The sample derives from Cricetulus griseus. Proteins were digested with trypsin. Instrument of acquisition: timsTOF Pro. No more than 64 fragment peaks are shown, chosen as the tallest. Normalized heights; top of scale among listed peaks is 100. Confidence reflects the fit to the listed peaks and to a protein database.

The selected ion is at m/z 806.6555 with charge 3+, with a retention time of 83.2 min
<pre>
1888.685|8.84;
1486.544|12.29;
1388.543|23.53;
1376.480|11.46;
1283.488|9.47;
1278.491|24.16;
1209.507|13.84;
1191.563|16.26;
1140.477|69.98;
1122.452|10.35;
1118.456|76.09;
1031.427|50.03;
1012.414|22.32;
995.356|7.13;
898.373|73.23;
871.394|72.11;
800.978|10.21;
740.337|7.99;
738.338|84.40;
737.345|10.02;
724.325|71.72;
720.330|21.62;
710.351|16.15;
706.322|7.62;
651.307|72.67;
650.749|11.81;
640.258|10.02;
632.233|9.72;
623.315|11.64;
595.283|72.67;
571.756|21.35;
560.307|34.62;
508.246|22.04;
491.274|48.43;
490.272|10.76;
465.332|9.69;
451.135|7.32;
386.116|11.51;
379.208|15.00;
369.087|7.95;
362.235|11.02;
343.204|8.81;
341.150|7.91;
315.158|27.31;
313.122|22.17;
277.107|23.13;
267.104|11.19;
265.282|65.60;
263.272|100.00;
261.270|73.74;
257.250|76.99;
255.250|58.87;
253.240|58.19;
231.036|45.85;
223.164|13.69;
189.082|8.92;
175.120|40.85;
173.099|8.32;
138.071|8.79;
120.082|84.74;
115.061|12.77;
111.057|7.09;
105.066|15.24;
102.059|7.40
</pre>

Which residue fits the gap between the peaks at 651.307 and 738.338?
Gap 87.031: serine (S), residue mass 87.032.

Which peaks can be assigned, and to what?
{"120.082": "immonium F", "175.120": "y1", "362.235": "b1", "379.208": "y3", "491.274": "b2", "508.246": "y4", "595.283": "y5", "623.315": "a3", "651.307": "b3", "706.322": "y6-18", "720.330": "b4-18", "724.325": "y6", "738.338": "b4", "800.978": "prec-17^3", "871.394": "y7", "898.373": "b5", "1012.414": "b6", "1031.427": "y8", "1118.456": "y9", "1122.452": "b7-18", "1140.477": "b7", "1278.491": "y10", "1283.488": "b8-17", "1388.543": "y11-18"}

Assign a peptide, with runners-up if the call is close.
* [TMTpro]-GEC[Carbamidomethyl]SC[Carbamidomethyl]NQC[Carbamidomethyl]SC[Carbamidomethyl]FESEFGR [99%]

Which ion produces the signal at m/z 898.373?
m/z 898.373 is labelled b5, which refers to the first 5 residues (GECSC), charge 1+.